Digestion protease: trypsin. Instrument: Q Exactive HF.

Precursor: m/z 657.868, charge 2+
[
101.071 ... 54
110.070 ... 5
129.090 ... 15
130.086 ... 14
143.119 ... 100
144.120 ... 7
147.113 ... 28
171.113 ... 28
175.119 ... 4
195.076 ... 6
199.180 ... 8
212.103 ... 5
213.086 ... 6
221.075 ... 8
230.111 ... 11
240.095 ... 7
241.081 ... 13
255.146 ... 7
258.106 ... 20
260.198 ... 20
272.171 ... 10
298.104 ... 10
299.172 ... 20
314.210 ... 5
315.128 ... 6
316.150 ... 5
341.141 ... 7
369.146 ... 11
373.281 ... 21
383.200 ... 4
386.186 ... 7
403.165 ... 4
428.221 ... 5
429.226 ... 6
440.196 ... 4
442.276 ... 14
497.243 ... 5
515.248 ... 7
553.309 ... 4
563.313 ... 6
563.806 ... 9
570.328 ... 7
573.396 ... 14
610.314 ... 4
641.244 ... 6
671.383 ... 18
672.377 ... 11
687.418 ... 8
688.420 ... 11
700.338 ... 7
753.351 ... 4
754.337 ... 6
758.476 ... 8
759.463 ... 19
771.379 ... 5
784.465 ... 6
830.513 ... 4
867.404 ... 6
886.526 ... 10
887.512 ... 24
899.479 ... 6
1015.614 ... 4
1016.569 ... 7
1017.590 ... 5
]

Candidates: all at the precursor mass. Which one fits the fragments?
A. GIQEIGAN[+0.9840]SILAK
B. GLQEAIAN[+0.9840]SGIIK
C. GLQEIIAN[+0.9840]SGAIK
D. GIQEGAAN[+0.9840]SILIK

Choose D, GIQEGAAN[+0.9840]SILIK. The b and y ion matches total 6 for A, 8 for B, 7 for C and 12 for D.

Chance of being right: 99%
Ion assignments: 147.113 y1; 260.198 y2; 373.281 y3; 573.396 y5; 688.420 y6; 759.463 y7; 830.513 y8; 887.512 y9; 1016.569 y10; 171.113 b2; 299.172 b3; 428.221 b4; 130.086 y1-NH3; 563.806 y11-H2O(2+); 143.119 a2; 258.106 int(QE); 314.210 int(SIL); 315.128 int(QEG); 316.150 int(N[+0.9840]SI); 101.071 imm Q